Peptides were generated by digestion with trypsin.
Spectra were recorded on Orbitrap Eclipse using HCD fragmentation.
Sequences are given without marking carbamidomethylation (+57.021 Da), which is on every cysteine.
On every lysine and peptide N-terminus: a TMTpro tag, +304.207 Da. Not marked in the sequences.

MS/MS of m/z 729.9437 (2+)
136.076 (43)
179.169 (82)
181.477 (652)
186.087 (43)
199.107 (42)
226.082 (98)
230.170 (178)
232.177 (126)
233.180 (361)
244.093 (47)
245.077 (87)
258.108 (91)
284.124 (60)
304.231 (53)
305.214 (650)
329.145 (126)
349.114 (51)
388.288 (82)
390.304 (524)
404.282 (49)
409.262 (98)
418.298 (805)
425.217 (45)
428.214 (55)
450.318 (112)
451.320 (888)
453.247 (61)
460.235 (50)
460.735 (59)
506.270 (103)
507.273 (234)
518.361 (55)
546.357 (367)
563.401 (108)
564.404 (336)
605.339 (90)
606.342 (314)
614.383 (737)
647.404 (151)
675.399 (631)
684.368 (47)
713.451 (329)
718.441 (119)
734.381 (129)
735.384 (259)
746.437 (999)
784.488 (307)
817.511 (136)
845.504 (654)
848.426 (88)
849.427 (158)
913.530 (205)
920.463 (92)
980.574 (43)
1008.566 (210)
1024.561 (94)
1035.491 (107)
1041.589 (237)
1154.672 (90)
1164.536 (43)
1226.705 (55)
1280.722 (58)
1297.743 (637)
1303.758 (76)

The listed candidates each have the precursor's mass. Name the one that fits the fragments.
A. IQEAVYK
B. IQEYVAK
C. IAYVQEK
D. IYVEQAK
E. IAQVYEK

Option A.

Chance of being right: 0.99
Peak annotations:
- Imm-Y, 136.076
- internal QE, 258.108
- whole tag, 305.214
- internal QEA, 329.145
- a1, 390.304
- b1, 418.298
- internal QEAV, 428.214
- y1, 451.320
- a2, 518.361
- b2, 546.357
- y2, 614.383
- a3, 647.404
- b3, 675.399
- y3, 713.451
- a4, 718.441
- b4, 746.437
- y4, 784.488
- a5, 817.511
- b5, 845.504
- y5, 913.530
- a6, 980.574
- b6, 1008.566
- y6-NH3, 1024.561
- y6, 1041.589